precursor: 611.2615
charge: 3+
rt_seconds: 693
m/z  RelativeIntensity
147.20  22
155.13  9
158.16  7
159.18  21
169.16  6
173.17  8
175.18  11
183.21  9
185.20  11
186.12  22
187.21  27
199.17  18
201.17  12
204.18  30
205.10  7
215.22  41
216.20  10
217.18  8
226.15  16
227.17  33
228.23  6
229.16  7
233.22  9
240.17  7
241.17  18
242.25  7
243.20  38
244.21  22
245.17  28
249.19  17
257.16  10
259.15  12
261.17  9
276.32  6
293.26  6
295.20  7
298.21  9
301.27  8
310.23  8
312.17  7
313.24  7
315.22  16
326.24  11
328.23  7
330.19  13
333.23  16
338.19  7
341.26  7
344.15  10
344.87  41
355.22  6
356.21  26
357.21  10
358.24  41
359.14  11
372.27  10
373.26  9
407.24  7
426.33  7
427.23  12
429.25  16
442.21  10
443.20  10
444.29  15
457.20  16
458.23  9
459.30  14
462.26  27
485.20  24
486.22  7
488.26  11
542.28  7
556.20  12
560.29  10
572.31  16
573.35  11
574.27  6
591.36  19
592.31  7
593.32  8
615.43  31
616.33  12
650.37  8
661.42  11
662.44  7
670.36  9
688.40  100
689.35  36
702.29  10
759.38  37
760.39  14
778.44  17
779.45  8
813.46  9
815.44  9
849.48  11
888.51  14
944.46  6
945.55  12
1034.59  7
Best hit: IEDVDENEEAPEEEGK
Estimated probability: 99%
Mods: none
Elemental formula: C74H114N18O36
Monoisotopic mass: 1830.7643 Da
Precursor error: -0.9 ppm
Bond coverage: 13 of 15
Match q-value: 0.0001
Source protein: Heat shock protein 83 (LOC411700, A0A7M7GZK8)
Residues: 246-261
Observed mass: 1830.763 Da
Residues the ladder does not order: I1-E2, E6-N7
Labelled peaks:
147.20 → y1
187.21 → y2-17
204.18 → y2
215.22 → a2
243.20 → b2
315.22 → y3-18
330.19 → a3
333.23 → y3
344.87 → y6(2+)
358.24 → b3
359.14 → b3 M+1
429.25 → a4
444.29 → y4-18
457.20 → b4
462.26 → y4
572.31 → b5
591.36 → y5
592.31 → y5 M+1
670.36 → y6-18
688.40 → y6
689.35 → y6 M+1
759.38 → y7
760.39 → y7 M+1
815.44 → b7
888.51 → y8
944.46 → b8

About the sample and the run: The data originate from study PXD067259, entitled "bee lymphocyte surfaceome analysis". In terms of species, the sample is from Apis mellifera. Sample details: material: hemocytes; extract: cell-surface tryptic shaving peptides. The digestion used trypsin. Which instrument and fragmentation? Orbitrap Exploris 240 and HCD. Expect fragment mass errors of up to 0.5 m/z.